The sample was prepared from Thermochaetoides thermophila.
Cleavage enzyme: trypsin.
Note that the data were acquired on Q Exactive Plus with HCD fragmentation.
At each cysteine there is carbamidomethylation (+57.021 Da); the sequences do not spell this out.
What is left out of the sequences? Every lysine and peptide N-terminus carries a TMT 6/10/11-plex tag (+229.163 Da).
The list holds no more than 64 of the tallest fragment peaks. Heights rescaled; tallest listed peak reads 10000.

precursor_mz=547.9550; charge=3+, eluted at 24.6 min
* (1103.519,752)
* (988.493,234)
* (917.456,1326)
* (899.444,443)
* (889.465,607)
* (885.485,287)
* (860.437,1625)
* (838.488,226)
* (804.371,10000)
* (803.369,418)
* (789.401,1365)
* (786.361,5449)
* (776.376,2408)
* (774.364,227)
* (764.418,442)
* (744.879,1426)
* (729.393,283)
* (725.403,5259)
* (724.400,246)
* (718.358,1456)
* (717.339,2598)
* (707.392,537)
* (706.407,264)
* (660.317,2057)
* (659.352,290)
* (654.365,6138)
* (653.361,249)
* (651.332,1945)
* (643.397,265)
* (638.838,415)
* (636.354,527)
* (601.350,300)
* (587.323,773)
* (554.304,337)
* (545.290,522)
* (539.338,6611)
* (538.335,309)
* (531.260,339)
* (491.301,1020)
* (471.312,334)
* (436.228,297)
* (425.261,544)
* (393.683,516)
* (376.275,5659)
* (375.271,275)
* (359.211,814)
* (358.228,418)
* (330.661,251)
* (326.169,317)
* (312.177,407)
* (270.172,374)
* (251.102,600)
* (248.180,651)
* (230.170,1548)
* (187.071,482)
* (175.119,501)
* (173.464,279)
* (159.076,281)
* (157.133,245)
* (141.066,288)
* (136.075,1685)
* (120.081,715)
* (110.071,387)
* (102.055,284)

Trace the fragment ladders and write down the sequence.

The precursor sits at m/z 547.9550 with charge 3+, so the neutral mass is 1640.843 Da.

Take water plus a proton (19.018) as the start and read the y series from the C-terminus:
y1 376.275: +357.257 = K(+229.16)
y2 539.338: +163.063 = Y
y3 654.365: +115.027 = D
y4 725.403: +71.038 = A
y5 838.488: +113.085 = L/I
Interval from the last y ion to the full peptide (MH+): 803.36 = a gap, left open

Here is the b series, read from the N-terminus and starting from a proton (1.007):
b1 359.211: +358.204 = E with the terminal +229.16
b2 545.290: +186.079 = W
b3 660.317: +115.027 = D
b4 717.339: +57.022 = G
b5 804.371: +87.032 = S
b6 917.456: +113.085 = L/I
b7 988.493: +71.037 = A
b8 1103.519: +115.026 = D
How far from the last b ion to MH+ minus water? 520.32 = possibly K(+229.16) + Y

The peptide that matches is EWDGSIADYK, with a calculated mass of 1640.845 Da. Note that the steps do not separate L from I.

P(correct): 99%
Annotation: 804.371 -> b(5), 539.338 -> y(2), 654.365 -> y(3), 376.275 -> y(1), 786.361 -> b(5)-H2O, 725.403 -> y(4), 717.339 -> b(4), 776.376 -> a(5), 660.317 -> b(3), 136.075 -> imm(Y), 230.170 -> intact tag, 917.456 -> b(6), 359.211 -> b(1), 1103.519 -> b(8), 889.465 -> a(6), 707.392 -> y(4)-H2O, 636.354 -> y(3)-H2O, 545.290 -> b(2), 187.071 -> internal AD, 899.444 -> b(6)-H2O, 270.172 -> y(2)++, 102.055 -> imm(E), 159.076 -> internal AD-CO, 988.493 -> b(7), 838.488 -> y(5)